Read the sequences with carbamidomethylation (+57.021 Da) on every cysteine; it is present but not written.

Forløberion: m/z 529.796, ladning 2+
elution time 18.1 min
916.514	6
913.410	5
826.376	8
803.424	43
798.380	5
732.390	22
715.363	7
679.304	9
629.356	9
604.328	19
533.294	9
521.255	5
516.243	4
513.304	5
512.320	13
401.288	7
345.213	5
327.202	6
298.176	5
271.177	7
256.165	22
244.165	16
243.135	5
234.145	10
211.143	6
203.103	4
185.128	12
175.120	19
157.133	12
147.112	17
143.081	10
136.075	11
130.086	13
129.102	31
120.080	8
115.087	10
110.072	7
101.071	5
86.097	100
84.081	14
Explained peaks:
y1 147.112
y2 244.165
y3 345.213
y5 533.294
y6 604.328
y7 732.390
y8 803.424
y9 916.514
b2 143.081
b3 256.165
b4 327.202
y1-H2O 129.102
y1-NH3 130.086
y7-NH3 715.363
a2 115.087
int(AI-CO) 157.133
int(AI) 185.128
int(TT) 203.103
Imm-K-NH3 84.081
Imm-L/I 86.097
Imm-Q 101.071
Match: AAIAQASTTPK (prob. 99%)
Share of listed intensity explained: 72%; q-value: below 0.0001; Source protein: Uncharacterized protein (100677997, A0A7M7IVL4); Location: 676-686; Protein's organism: Nasonia vitripennis

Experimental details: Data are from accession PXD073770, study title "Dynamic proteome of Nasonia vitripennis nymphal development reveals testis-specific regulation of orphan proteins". Sample: Nasonia vitripennis. Digestion was done with trypsin. Acquired on Q Exactive HF.